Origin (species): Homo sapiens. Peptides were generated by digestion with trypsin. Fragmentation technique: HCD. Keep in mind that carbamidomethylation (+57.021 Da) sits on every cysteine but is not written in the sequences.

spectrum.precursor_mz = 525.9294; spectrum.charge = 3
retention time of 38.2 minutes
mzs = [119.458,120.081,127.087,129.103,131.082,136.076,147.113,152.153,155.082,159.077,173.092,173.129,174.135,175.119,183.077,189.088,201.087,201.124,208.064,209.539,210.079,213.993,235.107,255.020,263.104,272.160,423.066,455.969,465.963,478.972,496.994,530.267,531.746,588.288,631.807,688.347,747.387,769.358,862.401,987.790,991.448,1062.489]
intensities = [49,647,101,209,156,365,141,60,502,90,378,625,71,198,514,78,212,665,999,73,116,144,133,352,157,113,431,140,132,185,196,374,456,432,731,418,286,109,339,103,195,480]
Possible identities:
* (ac)-SAISIAEDEEWKR - 50%
* (ac)-SAISLAEDEEWKR - 50%
Leucine and isoleucine cannot be told apart here.
What each peak is (first sequence):
ion	m/z
y1	175.119
y6	862.401
y7	991.448
y8	1062.489
y8++	531.746
y9++	588.288
y10++	631.807
y11++	688.347
b2	201.087
b2-H2O	183.077
a2	173.092
internal-AIS	272.160